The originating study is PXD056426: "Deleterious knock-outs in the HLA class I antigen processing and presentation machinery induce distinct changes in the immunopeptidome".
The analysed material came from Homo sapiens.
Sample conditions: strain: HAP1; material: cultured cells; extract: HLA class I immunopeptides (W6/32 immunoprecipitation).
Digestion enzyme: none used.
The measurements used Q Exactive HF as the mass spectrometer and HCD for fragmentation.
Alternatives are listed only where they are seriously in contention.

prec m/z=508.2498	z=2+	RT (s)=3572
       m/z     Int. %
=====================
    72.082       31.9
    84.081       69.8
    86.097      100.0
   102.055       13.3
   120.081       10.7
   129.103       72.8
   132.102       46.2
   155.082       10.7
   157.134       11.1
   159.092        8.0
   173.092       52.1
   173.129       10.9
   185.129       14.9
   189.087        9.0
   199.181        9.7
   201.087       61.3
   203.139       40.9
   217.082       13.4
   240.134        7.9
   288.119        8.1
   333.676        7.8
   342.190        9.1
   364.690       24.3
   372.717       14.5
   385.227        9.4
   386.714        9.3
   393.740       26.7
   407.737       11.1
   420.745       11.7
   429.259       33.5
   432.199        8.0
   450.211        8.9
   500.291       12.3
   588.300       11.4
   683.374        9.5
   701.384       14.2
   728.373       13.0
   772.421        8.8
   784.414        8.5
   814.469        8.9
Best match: AESPAGHSFL
Estimated probability: 0.90
Modified residues: none
Calculated mass: 1014.4771 Da
Share of listed intensity explained: 39%
Bonds covered: 3 of 9
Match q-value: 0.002
From protein: Sphingomyelin phosphodiesterase 4 (SMPD4, Q9NXE4)
Species: Homo sapiens
Measured neutral mass: 1014.485 Da
Order taken from the database: A1-E2, P4-F9
Marked peaks:
- 132.102: y1
- 728.373: y7
- 364.690: y7(2+)
- 201.087: b2
- 288.119: b3
- 173.092: a2
- 450.211: PAGHS internal
- 86.097: imm. L/I
- 102.055: imm. E
- 120.081: imm. F